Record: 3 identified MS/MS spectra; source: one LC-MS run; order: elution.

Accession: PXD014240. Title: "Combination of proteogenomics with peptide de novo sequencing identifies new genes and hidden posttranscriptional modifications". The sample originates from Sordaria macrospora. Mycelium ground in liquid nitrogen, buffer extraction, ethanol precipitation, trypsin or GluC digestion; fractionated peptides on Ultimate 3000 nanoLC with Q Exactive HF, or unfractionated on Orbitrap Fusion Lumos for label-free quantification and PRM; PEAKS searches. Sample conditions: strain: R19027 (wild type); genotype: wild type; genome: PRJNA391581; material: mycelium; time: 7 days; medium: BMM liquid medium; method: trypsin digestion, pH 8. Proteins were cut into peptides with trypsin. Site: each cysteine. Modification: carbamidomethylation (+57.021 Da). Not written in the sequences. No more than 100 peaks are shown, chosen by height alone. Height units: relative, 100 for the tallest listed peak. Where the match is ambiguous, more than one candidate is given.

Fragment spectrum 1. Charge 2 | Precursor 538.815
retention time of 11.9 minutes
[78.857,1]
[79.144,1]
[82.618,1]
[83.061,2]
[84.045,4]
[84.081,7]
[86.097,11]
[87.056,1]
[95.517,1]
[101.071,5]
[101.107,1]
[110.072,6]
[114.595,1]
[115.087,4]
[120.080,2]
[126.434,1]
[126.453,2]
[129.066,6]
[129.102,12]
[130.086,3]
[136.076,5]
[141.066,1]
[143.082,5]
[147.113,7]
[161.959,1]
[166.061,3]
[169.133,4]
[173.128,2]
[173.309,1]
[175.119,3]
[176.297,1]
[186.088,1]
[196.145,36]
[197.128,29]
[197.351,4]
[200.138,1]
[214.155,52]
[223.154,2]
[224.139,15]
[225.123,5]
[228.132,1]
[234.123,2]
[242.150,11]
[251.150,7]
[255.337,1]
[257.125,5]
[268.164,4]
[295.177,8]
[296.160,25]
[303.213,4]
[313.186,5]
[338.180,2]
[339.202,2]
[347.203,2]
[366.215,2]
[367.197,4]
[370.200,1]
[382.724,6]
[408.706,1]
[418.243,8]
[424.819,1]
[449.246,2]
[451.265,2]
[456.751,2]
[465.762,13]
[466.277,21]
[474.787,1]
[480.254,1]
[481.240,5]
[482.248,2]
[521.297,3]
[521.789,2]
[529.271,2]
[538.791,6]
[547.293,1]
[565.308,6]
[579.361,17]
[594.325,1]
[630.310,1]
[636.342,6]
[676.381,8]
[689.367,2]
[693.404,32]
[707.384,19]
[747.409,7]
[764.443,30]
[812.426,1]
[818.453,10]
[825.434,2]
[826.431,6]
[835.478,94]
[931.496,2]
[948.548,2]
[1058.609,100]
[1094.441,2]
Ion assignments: {"147.113": "y1", "303.213": "y2", "466.277": "y3", "579.361": "y4", "693.404": "y5", "347.203": "y5 2+", "764.443": "y6", "382.724": "y6 2+", "835.478": "y7", "418.243": "y7 2+", "474.787": "y8 2+", "242.150": "b2", "313.186": "b3", "465.762": "b8 2+", "129.102": "y1-H2O", "130.086": "y1-NH3", "449.246": "y3-NH3", "676.381": "y5-NH3", "747.409": "y6-NH3", "818.453": "y7-NH3", "224.139": "b2-H2O", "225.123": "b2-NH3", "295.177": "b3-H2O", "296.160": "b3-NH3", "366.215": "b4-H2O", "367.197": "b4-NH3", "480.254": "b5-H2O", "481.240": "b5-NH3", "594.325": "b6-NH3", "456.751": "b8-H2O 2+", "101.071": "a1", "214.155": "a2", "115.087": "int AA-CO", "143.082": "int AA", "186.088": "int AN", "257.125": "int AAN", "84.045": "immonium Q-NH3", "84.081": "immonium K-NH3", "86.097": "immonium L/I", "87.056": "immonium N", "101.107": "immonium K", "136.076": "immonium Y", "482.248": "b5-NH3 isotope"}
ID: QIAANIYRK, probability 0.99

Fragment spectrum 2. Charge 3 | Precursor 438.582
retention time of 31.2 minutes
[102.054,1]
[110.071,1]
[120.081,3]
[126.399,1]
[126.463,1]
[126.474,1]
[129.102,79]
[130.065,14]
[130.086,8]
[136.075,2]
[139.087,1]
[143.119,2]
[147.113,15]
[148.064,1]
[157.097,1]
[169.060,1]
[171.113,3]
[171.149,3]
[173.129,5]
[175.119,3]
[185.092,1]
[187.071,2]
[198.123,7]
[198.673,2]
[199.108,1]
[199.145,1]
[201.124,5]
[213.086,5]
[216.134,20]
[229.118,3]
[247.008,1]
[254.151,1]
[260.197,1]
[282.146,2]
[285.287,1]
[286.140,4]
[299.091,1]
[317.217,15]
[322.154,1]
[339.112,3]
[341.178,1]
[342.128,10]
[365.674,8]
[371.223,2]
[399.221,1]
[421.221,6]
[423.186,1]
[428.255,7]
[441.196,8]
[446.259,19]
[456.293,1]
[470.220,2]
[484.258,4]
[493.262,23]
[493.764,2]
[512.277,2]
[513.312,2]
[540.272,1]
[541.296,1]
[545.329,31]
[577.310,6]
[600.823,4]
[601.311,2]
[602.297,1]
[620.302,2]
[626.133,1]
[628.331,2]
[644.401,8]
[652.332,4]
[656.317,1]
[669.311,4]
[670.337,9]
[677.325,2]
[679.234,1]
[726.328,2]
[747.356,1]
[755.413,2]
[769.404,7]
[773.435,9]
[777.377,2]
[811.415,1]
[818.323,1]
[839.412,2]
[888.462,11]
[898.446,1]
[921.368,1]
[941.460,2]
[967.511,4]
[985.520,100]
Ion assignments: {"147.113": "y1", "260.197": "y2", "317.217": "y3", "446.259": "y4", "545.329": "y5", "644.401": "y6", "773.435": "y7", "888.462": "y8", "985.520": "y9", "493.262": "y9 2+", "600.823": "y11 2+", "201.124": "b2", "541.296": "b5", "670.337": "b6", "769.404": "b7", "129.102": "y1-H2O", "130.086": "y1-NH3", "428.255": "y4-H2O", "967.511": "y9-H2O", "484.258": "y9-H2O 2+", "652.332": "b6-H2O", "173.129": "a2", "143.119": "int GL-CO", "169.060": "int EG-H2O", "171.113": "int GL", "171.149": "int VV-CO", "185.092": "int PD-CO", "187.071": "int EG", "198.123": "int SK-H2O", "199.145": "int VV", "213.086": "int PD", "216.134": "int SK", "229.118": "int EV", "286.140": "int VEG", "341.178": "int KPD", "342.128": "int PDE", "399.221": "int VEGL", "441.196": "int PDEV", "470.220": "int KPDE", "669.311": "int PDEVVE", "102.054": "immonium E", "493.764": "y9 2+ isotope"}
ID: ISKPDEVVEGLK, probability 0.99

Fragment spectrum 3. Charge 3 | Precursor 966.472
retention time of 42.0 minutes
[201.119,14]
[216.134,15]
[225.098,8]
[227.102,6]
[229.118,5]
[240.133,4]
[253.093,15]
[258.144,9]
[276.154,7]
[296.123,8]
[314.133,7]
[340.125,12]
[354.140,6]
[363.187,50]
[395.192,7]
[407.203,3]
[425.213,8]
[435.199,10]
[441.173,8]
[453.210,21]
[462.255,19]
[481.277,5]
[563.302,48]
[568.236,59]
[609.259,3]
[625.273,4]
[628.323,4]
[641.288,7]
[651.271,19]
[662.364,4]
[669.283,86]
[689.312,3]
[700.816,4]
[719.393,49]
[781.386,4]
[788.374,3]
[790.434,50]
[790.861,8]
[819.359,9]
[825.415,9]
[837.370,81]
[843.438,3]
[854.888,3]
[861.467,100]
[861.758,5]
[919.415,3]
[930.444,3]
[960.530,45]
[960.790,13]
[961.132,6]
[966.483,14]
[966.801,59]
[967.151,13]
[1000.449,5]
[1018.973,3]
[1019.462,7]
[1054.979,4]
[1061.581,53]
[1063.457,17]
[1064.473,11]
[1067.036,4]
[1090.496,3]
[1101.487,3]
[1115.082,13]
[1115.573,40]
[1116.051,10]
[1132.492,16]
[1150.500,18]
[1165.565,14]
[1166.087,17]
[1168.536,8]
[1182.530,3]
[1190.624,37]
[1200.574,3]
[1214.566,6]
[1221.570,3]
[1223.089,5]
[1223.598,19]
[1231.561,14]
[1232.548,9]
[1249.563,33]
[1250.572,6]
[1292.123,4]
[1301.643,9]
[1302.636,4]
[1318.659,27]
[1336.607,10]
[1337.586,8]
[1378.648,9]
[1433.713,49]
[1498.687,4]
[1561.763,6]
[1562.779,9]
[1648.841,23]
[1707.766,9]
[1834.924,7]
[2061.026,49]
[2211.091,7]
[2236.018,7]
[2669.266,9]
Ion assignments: {"276.154": "y2", "363.187": "y3", "462.255": "y4", "563.302": "y5", "662.364": "y6", "719.393": "y7", "790.434": "y8", "861.467": "y9", "960.530": "y10", "1061.581": "y11", "1190.624": "y12", "1433.713": "y14", "1648.841": "y16", "1834.924": "y18", "2061.026": "y20", "1115.082": "y22 2+", "1223.089": "y24 2+", "2669.266": "y26", "229.118": "b2", "453.210": "b4", "568.236": "b5", "669.283": "b6", "837.370": "b8", "1063.457": "b10", "1150.500": "b11", "1249.563": "b12", "1336.607": "b13", "1707.766": "b16", "1018.973": "b19 2+", "2236.018": "b22", "258.144": "y2-H2O", "1301.643": "y13-NH3", "2211.091": "y22-H2O", "1214.566": "y24-NH3 2+", "435.199": "b4-H2O", "651.271": "b6-H2O", "819.359": "b8-H2O", "1132.492": "b11-H2O", "1231.561": "b12-H2O", "201.119": "a2", "425.213": "a4", "641.288": "a6", "1221.570": "a12", "960.790": "precursor-NH3 3+", "216.134": "int SK", "225.098": "int SH", "227.102": "int PE", "253.093": "int HD", "296.123": "int DTP-H2O", "314.133": "int DTP", "340.125": "int SHD", "354.140": "int HDT", "395.192": "int PAPE", "441.173": "int SHDT", "961.132": "precursor-NH3 3+ isotope", "1250.572": "b12 isotope", "1302.636": "y13-NH3 isotope"}
ID: DLSHDTPAPESVSKDQETVAAGVTVSEK, probability 0.99